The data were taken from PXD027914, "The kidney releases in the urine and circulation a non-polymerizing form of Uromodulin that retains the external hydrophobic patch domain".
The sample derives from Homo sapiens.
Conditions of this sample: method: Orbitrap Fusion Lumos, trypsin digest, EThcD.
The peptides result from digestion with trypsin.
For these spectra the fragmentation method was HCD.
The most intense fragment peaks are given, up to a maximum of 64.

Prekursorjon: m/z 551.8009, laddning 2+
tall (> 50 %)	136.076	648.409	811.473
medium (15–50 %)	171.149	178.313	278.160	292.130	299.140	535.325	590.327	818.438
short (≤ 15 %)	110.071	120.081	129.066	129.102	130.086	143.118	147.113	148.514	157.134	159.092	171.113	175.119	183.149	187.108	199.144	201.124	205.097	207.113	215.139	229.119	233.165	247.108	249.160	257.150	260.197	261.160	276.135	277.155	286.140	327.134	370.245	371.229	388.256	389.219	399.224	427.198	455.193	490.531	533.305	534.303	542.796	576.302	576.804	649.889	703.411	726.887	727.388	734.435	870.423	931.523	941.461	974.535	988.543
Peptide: GAYYIFQIK
Est. probability: 99%
Chemical formula: C55H79N11O13; Monoisotopic mass: 1101.5859 Da; Mass error: +1.2 ppm; Intensity explained: 64%; Backbone bonds with an ion: 7 of 8; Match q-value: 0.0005; Protein: Fibulin-5 (FBLN5, Q9UBX5); Position in protein: 376-384; Neutral mass: 1101.587 Da; Specificity: one end was not made by the enzyme
Fragment matches:
imm. F: 120.081
b2: 129.066
y1-H2O: 129.102
y1-NH3: 130.086
imm. Y: 136.076
y1: 147.113
int IF-CO: 233.165
int YI-CO: 249.160
y2: 260.197
int IF: 261.160
int FQ: 276.135
int YI: 277.155
b3: 292.130
int YY-CO: 299.140
int YY: 327.134
y3-H2O: 370.245
y3-NH3: 371.229
y3: 388.256
int IFQ: 389.219
a4: 427.198
b4: 455.193
y4: 535.325
prec-H2O++: 542.796
y5: 648.409
y6: 811.473
y7: 974.535